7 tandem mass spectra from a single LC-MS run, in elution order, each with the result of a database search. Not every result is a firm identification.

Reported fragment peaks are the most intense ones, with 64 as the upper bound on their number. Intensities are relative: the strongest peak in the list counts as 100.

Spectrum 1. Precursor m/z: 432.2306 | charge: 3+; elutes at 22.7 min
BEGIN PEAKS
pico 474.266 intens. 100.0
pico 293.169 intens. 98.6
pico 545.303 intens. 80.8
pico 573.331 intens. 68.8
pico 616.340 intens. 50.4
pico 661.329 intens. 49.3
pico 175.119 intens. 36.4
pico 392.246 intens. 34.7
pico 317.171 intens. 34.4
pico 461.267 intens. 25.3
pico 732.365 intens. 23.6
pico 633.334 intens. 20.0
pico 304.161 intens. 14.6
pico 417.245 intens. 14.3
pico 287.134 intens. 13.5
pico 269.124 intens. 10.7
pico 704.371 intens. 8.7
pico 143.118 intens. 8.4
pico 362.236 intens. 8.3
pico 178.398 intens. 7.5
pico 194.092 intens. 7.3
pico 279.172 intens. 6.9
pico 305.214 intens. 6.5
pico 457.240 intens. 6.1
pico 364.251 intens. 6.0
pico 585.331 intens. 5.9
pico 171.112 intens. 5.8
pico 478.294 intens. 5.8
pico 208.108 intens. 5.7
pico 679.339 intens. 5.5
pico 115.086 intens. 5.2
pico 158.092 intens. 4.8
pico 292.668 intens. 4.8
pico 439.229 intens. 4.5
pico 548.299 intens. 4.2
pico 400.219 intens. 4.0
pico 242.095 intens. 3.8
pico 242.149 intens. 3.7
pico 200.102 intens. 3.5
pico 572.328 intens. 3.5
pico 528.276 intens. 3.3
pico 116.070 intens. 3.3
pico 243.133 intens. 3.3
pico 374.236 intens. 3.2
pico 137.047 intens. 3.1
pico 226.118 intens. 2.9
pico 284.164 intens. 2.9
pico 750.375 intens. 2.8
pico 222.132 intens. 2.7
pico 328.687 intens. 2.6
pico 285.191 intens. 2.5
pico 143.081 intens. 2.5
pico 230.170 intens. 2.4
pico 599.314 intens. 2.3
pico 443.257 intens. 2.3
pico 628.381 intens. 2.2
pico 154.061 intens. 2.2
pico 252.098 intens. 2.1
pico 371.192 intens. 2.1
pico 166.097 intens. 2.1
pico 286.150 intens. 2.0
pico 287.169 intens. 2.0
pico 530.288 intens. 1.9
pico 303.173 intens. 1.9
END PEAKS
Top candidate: (tmtpro)-SS(-h2o)SMAAGLER
Estimated confidence: 80%
Close rivals: none of these [20%]
Peak annotations: 175.12 (y_1), 304.16 (y_2), 417.25 (y_3), 474.27 (y_4), 545.30 (y_5), 616.34 (y_6), 392.25 (b_1), 461.27 (b_2), 548.30 (b_3), 679.34 (b_4), 750.38 (b_5), 158.09 (y_1-NH3), 286.15 (y_2-H2O), 287.13 (y_2-NH3), 400.22 (y_3-NH3), 457.24 (y_4-NH3), 528.28 (y_5-NH3), 599.31 (y_6-NH3), 443.26 (b_2-H2O), 530.29 (b_3-H2O), 661.33 (b_4-H2O), 732.37 (b_5-H2O), 364.25 (a_1), 115.09 (internal AA-CO), 143.08 (internal AA), 143.12 (internal GL-CO), 171.11 (internal GL), 200.10 (internal AAG), 242.15 (internal AGL), 243.13 (internal LE), 371.19 (internal AGLE), 305.21 (whole tag)

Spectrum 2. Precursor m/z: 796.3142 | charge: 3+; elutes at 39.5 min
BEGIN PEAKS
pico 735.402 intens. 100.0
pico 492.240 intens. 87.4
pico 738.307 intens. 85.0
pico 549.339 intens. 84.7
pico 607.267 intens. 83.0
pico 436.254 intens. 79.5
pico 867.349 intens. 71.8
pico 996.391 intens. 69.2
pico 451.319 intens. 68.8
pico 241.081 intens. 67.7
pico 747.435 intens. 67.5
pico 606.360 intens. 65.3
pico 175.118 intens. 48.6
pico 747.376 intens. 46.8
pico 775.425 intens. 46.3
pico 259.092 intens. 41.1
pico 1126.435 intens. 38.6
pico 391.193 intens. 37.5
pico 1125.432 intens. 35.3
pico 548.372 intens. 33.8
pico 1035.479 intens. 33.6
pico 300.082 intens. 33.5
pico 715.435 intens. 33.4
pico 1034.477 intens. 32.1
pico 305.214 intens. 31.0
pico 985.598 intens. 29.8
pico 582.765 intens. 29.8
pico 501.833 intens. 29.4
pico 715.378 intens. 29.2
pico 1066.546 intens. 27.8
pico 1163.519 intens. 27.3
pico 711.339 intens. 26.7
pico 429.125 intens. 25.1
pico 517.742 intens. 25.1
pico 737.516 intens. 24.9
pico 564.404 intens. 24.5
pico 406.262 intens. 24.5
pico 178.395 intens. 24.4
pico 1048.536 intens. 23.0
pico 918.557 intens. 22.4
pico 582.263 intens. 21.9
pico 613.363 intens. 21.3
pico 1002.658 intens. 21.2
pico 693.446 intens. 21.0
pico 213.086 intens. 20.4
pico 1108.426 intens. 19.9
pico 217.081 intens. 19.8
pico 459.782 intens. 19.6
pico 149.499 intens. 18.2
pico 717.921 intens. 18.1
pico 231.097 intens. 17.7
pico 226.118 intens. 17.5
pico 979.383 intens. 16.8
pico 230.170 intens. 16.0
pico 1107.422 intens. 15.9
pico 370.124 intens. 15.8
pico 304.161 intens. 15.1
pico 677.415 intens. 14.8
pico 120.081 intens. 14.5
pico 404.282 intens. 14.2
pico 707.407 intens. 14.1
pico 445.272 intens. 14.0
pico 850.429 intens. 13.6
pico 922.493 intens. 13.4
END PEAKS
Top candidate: (tmtpro)-MLGEDS(ph)DEEEEMDTSER selected as M+1
Estimated confidence: 99%
Modified residues: a TMTpro tag on the N-terminus and phosphorylation on S6
Elemental formula: C84[13C]7H146N21[15N]2O45PS2
Matched intensity: 55%
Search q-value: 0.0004
Protein: Kanadaptin (SLC4A1AP, Q9BWU0)
Peak annotations: 175.12 (y_1), 304.16 (y_2), 391.19 (y_3), 492.24 (y_4), 607.27 (y_5), 738.31 (y_6), 867.35 (y_7), 996.39 (y_8), 1125.43 (y_9), 436.25 (b_1), 549.34 (b_2), 606.36 (b_3), 735.40 (b_4), 850.43 (b_5), 1107.42 (y_9-H2O), 1034.48 (b_7-H3PO4), 1163.52 (b_8-H3PO4), 707.41 (a_4), 217.08 (internal DT), 231.10 (internal EE-CO), 241.08 (internal EE-H2O), 259.09 (internal EE), 305.21 (whole tag), 1035.48 (b_7-H3PO4 isotope), 1108.43 (y_9-H2O isotope), 1126.44 (y_9 isotope)

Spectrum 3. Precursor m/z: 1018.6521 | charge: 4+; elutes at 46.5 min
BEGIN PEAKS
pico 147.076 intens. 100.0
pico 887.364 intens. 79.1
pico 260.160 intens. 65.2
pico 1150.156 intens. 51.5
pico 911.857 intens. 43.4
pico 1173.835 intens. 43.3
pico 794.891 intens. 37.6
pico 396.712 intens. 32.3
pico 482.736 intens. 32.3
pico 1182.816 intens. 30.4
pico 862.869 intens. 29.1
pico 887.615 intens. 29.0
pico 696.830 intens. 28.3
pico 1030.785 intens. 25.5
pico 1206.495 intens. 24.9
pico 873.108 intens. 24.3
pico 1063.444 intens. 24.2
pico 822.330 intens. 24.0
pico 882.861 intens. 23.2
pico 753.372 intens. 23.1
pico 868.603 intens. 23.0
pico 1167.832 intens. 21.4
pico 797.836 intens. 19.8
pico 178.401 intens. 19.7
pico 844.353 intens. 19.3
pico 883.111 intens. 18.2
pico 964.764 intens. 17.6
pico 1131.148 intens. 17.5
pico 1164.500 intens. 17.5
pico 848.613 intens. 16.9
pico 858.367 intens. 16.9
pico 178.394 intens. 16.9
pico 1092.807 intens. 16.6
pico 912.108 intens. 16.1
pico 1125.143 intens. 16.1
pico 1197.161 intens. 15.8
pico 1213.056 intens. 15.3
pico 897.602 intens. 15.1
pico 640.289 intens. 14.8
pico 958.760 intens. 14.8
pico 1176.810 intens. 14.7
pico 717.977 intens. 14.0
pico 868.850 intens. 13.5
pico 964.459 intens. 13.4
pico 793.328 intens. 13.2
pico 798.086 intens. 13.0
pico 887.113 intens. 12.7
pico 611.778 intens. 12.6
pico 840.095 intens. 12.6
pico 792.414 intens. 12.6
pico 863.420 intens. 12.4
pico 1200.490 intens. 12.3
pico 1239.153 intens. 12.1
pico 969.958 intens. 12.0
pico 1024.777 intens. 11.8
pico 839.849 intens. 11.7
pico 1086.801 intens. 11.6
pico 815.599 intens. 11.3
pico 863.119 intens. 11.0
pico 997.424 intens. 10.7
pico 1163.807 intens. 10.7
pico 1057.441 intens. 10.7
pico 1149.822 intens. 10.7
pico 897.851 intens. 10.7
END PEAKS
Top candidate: unassigned

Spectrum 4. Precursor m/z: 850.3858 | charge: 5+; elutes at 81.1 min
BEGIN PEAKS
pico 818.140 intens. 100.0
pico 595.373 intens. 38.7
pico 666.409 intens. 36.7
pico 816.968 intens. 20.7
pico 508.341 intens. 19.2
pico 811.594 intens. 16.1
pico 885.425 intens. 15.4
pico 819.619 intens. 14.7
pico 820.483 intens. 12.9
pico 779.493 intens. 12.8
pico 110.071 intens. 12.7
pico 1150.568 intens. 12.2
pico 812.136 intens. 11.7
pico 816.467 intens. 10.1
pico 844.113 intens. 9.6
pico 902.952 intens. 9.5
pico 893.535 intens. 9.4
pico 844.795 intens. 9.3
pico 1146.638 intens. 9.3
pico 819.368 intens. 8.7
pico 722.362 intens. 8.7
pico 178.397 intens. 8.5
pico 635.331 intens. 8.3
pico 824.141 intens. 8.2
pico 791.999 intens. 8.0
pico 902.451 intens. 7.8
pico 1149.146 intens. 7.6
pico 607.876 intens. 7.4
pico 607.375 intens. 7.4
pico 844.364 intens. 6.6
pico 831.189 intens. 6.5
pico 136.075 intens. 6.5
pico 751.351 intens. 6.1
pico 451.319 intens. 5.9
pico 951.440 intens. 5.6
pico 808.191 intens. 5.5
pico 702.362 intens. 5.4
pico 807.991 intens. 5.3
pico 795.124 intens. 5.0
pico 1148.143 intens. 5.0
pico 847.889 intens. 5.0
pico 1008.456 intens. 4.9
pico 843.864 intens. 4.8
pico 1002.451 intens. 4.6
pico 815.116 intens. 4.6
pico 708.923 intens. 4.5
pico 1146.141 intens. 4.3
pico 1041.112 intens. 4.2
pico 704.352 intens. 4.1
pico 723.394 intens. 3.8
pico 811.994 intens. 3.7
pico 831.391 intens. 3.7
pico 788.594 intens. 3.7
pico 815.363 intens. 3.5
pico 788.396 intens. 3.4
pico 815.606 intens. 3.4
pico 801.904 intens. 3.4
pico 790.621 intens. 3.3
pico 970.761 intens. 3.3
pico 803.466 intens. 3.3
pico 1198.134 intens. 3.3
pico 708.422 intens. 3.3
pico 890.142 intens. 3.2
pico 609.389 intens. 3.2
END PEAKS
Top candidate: (tmtpro)-SQDSYPVS(ph)PRPFSS(ph)PSMS(ph)PSHGMNIHNLASGK(tmtpro)
Estimated confidence: 45%
Close rivals: (tmtpro)-SQDSYPVS(ph)PRPFSS(ph)PSMSPS(ph)HGMNIHNLASGK(tmtpro) [15%]; (tmtpro)-SQDSYPVS(ph)PRPFSS(ph)PS(ph)MSPSHGMNIHNLASGK(tmtpro) [10%]; (tmtpro)-SQDSYPVS(ph)PRPFS(ph)SPSMS(ph)PSHGMNIHNLASGK(tmtpro) [10%]; none of these [20%]
Same sequence; the site is what is uncertain.
Peak annotations (best match): 451.32 (y_1), 508.34 (y_2), 595.37 (y_3), 666.41 (y_4), 779.49 (y_5), 893.54 (y_6), 723.39 (y_11++), 635.33 (b_3), 722.36 (b_4), 885.43 (b_5), 751.35 (b_10++), 704.35 (b_4-H2O), 1150.57 (b_8-H3PO4), 702.36 (b_10-H3PO4++), 951.44 (b_14-H3PO4++), 110.07 (immonium H), 136.08 (immonium Y)

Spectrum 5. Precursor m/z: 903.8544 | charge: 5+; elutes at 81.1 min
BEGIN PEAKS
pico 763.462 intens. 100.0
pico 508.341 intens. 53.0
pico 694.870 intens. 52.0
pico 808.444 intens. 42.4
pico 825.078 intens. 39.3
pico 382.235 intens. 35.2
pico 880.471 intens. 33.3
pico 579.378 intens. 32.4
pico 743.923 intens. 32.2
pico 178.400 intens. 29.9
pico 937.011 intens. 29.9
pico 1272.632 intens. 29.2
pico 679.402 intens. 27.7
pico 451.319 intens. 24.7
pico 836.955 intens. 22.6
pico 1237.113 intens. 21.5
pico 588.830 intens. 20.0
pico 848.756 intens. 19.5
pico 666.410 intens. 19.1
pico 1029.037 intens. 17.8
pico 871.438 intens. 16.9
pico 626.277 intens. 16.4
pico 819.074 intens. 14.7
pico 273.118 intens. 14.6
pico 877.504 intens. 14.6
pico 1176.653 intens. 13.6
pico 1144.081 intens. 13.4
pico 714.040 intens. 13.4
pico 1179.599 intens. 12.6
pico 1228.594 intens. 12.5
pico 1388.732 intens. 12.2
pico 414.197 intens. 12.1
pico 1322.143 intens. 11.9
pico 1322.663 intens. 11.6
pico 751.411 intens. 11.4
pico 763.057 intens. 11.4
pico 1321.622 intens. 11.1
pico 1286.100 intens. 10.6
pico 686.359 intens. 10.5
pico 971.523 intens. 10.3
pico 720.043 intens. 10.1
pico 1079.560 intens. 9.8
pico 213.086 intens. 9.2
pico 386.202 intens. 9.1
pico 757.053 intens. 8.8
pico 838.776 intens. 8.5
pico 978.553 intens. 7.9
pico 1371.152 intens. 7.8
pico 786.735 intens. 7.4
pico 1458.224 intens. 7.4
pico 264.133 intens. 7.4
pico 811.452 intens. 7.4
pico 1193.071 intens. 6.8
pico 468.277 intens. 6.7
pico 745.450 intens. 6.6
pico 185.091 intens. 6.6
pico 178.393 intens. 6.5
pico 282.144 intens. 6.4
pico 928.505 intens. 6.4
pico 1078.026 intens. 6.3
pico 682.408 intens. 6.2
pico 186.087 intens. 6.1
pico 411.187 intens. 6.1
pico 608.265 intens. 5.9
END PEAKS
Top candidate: (tmtpro)-YTLENK(tmtpro)EEGS(ph)LSDTEADAVSGQLPDPTTNPSAGK(tmtpro) selected as M+1
Estimated confidence: 60%
Close rivals: (tmtpro)-YTLENK(tmtpro)EEGSLS(ph)DTEADAVSGQLPDPTTNPSAGK(tmtpro) selected as M+1 [35%]
Same sequence; the site is what is uncertain.
Protein: Leucine-rich repeat-containing protein 47 (LRRC47, Q8N1G4)
Peak annotations (best match): 451.32 (y_1), 508.34 (y_2), 579.38 (y_3), 666.41 (y_4), 763.46 (y_5), 382.24 (y_5++), 877.50 (y_6), 978.55 (y_7), 1176.65 (y_9), 588.83 (y_9++), 1388.73 (y_11), 694.87 (y_11++), 751.41 (y_12++), 468.28 (b_1), 682.41 (b_3), 811.45 (b_4), 679.40 (b_6++), 743.92 (b_7++), 808.44 (b_8++), 836.96 (b_9++), 1078.03 (b_13++), 1193.07 (b_15++), 1228.59 (b_16++), 1286.10 (b_17++), 1321.62 (b_18++), 1371.15 (b_19++), 745.45 (y_5-H2O), 686.36 (y_11-NH3++), 971.52 (b_12-H3PO4++), 1029.04 (b_13-H3PO4++), 1079.56 (b_14-H3PO4++), 1144.08 (b_15-H3PO4++), 1179.60 (b_16-H3PO4++), 1237.11 (b_17-H3PO4++), 1272.63 (b_18-H3PO4++), 1458.22 (b_22-H3PO4++), 185.09 (internal PS), 186.09 (internal GQ), 213.09 (internal PD), 273.12 (internal SGQ), 386.20 (internal SGQL), 411.19 (internal PDPT), 414.20 (internal PTTN), 626.28 (internal PDPTTN)

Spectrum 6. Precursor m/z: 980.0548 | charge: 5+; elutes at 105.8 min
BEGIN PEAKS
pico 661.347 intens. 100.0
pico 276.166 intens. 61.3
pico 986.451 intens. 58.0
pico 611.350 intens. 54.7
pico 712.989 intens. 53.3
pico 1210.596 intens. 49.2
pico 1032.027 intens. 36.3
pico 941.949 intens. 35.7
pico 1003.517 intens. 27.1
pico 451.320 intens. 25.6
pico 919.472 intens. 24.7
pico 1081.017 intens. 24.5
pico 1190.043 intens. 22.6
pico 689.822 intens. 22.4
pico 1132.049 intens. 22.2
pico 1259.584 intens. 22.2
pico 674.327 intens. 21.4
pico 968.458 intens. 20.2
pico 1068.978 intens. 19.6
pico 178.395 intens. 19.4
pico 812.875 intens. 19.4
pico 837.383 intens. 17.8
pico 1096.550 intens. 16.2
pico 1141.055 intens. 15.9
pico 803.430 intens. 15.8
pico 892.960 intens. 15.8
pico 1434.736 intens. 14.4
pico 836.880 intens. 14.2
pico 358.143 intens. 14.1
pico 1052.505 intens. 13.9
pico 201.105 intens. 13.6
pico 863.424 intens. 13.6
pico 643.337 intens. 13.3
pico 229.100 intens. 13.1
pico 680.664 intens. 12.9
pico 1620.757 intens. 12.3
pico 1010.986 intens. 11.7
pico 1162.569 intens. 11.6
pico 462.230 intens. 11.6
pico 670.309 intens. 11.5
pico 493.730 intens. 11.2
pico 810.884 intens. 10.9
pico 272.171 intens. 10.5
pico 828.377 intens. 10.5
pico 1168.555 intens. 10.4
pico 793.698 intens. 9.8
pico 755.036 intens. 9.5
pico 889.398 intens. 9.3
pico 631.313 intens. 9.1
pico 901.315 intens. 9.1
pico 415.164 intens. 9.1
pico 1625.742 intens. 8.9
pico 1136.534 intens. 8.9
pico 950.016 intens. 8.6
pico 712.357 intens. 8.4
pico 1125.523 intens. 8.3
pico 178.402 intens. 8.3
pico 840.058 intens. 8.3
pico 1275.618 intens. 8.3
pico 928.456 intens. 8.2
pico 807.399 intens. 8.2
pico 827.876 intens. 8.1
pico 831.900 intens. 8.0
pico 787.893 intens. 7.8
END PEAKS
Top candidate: (tmtpro)-C(cam)ELSS(ph)PREDTIPIPSLTSC(cam)TETSDPLPTNENDDDIC(cam)K(tmtpro) selected as M+1
Estimated confidence: 40%
Close rivals: (tmtpro)-C(cam)ELS(ph)SPREDTIPIPSLTSC(cam)TETSDPLPTNENDDDIC(cam)K(tmtpro) selected as M+1 [15%]; none of these [45%]
Same sequence; the site is what is uncertain.
Peak annotations (best match): 451.32 (y_1), 611.35 (y_2), 812.88 (y_11++), 836.88 (b_11++), 941.95 (b_13++), 1141.06 (b_17++), 863.42 (b_5-H3PO4), 787.89 (b_11-H3PO4++), 827.88 (b_11-H2O++), 892.96 (b_13-H3PO4++), 1132.05 (b_17-H2O++), 712.36 (internal PREDTI), 828.38 (b_11-H2O++ isotope), 837.38 (b_11++ isotope)

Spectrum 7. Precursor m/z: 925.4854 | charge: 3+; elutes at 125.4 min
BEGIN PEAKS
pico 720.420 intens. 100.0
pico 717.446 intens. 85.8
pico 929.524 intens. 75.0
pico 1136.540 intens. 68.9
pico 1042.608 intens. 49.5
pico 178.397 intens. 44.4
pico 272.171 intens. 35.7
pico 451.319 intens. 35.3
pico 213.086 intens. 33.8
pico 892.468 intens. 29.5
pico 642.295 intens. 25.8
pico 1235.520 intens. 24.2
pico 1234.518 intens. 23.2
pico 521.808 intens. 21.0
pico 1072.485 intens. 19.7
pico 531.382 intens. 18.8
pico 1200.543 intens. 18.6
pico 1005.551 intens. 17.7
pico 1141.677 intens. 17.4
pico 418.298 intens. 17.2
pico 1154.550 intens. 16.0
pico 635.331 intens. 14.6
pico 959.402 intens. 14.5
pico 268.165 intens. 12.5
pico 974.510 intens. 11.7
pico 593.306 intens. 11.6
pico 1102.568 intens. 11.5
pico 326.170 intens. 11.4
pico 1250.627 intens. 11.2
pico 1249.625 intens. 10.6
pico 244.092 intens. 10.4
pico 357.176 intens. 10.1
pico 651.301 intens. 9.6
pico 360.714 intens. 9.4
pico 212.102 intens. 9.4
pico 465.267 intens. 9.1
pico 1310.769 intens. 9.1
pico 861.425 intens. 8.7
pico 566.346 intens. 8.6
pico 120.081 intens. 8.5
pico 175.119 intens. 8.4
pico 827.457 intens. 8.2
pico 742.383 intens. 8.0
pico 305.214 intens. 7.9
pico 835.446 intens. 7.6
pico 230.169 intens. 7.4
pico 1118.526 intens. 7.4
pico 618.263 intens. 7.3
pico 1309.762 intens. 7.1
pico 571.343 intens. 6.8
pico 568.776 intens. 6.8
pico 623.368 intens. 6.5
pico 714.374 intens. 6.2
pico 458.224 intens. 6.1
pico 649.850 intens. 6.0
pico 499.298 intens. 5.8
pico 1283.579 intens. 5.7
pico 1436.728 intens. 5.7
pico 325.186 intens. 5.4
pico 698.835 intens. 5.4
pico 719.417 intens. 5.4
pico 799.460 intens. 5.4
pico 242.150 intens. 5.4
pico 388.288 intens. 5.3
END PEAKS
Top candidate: (tmtpro)-LIGEPDLVVSVIPNNS(ph)NENIPR selected as M+1
Estimated confidence: 99%
Modified residues: a TMTpro tag on the N-terminus and phosphorylation on S16
Elemental formula: C112[13C]7H199N30[15N]2O41P
Matched intensity: 45%
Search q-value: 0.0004
Protein: RecQ-mediated genome instability protein 1 (RMI1, Q9H9A7)
Peak annotations: 175.12 (y_1), 272.17 (y_2), 499.30 (y_4), 742.38 (y_6), 1234.52 (y_10), 418.30 (b_1), 531.38 (b_2), 717.45 (b_4), 929.52 (b_6), 1042.61 (b_7), 1141.68 (b_8), 1136.54 (y_10-H3PO4), 568.78 (y_10-H3PO4++), 1249.63 (y_11-H3PO4), 1309.76 (b_10-H2O), 325.19 (internal IPN), 326.17 (internal PDL), 357.18 (internal ENI), 305.21 (whole tag), 1235.52 (y_10 isotope), 1250.63 (y_11-H3PO4 isotope), 1310.77 (b_10-H2O isotope)

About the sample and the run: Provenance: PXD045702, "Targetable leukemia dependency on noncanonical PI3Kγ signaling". Biological source: Homo sapiens. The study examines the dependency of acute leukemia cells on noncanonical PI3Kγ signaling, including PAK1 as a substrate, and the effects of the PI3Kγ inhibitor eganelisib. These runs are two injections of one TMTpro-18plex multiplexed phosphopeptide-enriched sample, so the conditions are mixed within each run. Conditions of this sample: extract: phosphopeptide enrichment (Fe-NTA). Digestion protease: trypsin. Spectra from Orbitrap Fusion Lumos, fragmentation method HCD.